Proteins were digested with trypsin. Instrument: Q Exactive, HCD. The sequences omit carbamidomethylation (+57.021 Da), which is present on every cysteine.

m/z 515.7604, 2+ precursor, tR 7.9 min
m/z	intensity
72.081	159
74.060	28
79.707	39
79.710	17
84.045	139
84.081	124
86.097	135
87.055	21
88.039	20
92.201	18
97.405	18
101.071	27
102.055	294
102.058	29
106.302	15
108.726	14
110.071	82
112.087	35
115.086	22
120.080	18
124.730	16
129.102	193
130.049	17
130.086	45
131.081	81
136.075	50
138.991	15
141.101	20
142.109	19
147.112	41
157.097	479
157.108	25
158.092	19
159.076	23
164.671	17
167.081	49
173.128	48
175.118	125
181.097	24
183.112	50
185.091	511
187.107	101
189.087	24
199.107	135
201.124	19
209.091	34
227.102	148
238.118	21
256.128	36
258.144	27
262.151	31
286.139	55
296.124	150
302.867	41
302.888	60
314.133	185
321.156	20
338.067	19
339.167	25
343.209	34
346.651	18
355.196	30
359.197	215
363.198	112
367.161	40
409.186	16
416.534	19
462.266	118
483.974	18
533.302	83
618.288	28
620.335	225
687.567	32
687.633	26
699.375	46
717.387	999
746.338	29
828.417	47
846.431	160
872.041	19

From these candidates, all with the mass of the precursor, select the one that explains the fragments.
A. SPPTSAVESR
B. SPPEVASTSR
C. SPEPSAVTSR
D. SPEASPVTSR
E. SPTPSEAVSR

C, namely SPEPSAVTSR.

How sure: confident, 99%
Annotated peaks:
ion	m/z
Imm-V	72.081
Imm-T	74.060
Imm-E-H2O	84.045
Imm-E	102.055
Imm-R-NH3	112.087
internal SA-CO	131.081
a2	157.097
y1-H2O	157.108
y1-NH3	158.092
internal SA	159.076
b2-H2O	167.081
internal VT-CO	173.128
y1	175.118
internal VT-H2O	183.112
b2	185.091
internal TS	189.087
internal PE-CO	199.107
internal VT	201.124
internal PE-H2O	209.091
internal PE	227.102
internal PSA-H2O	238.118
internal PSA	256.128
internal SAV	258.144
y2	262.151
a3	286.139
b3-H2O	296.124
b3	314.133
internal PSAV	355.196
y7++	359.197
y3	363.198
y4	462.266
y5	533.302
y6	620.335
y7-H2O	699.375
y7	717.387
y8-H2O	828.417
y8	846.431